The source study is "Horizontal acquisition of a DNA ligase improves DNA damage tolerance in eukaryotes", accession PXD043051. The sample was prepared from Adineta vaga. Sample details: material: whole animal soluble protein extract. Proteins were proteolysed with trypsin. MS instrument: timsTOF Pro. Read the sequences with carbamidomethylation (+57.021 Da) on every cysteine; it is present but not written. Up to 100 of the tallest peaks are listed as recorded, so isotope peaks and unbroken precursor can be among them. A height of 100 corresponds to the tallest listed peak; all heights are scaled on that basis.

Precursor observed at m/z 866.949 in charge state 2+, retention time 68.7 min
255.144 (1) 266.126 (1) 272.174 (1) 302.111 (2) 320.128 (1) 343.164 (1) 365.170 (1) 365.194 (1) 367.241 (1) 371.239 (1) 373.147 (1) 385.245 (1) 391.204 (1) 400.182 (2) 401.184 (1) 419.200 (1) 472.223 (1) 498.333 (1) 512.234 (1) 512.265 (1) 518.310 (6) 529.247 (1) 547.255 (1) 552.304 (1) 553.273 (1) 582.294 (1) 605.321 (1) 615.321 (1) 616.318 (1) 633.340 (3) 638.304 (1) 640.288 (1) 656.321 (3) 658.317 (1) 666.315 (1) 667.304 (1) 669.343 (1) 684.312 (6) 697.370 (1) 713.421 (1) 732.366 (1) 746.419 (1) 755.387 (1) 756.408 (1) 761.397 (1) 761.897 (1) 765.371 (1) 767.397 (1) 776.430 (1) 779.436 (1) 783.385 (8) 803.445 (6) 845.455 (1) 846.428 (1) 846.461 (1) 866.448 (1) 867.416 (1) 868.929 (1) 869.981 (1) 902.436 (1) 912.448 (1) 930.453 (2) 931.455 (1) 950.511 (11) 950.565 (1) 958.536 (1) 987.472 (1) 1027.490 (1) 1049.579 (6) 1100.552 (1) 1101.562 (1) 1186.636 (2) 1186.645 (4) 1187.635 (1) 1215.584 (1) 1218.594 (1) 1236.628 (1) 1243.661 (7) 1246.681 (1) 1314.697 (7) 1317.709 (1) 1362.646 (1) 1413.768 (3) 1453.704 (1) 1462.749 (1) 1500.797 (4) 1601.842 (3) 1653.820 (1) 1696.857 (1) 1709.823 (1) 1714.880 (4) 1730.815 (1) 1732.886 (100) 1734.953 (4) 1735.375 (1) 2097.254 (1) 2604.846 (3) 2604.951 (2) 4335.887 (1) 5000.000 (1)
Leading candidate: MTSVAGHVFGIDFVPR (50%) or MTSVAGHVFGLDFVPR (50%)
Mass alone cannot separate the I and L versions.
Ion assignments, assuming the first: 1732.886 precursor | 950.511 y8 | 783.385 b8 | 1243.661 y11 | 1314.697 y12 | 1049.579 y9 | 803.445 y7 | 684.312 b7 | 518.310 y4 | 1500.797 y14 | 656.321 a7 | 1601.842 y15 | 1413.768 y13 | 633.340 y5 | 930.453 b9 | 1186.636 y10 | 931.455 b9+i | 755.387 a8 | 419.200 b4 | 746.419 y6 | 272.174 y2 | 365.194 int(VAGH) | 391.204 a4 | 529.247 b6-H2O | 987.472 b10 | 765.371 b8-H2O | 1187.635 y10+i | 615.321 y5-H2O | 547.255 b6 | 255.144 y2-NH3 | 1215.584 b12 | 320.128 b3 | 1362.646 b13 | 1100.552 b11 | 371.239 y3 | 616.318 y5-H2O+i | 266.126 int(AGH) | 472.223 b5-H2O | 1101.562 b11+i | 912.448 b9-H2O
Apparently also in the isolation window: VITAIYDLLGEENRK (2+), giving 385.245 b4 | 498.333 b5 | 732.366 y6 | 845.455 y7 | 958.536 y8 | 1236.628 y10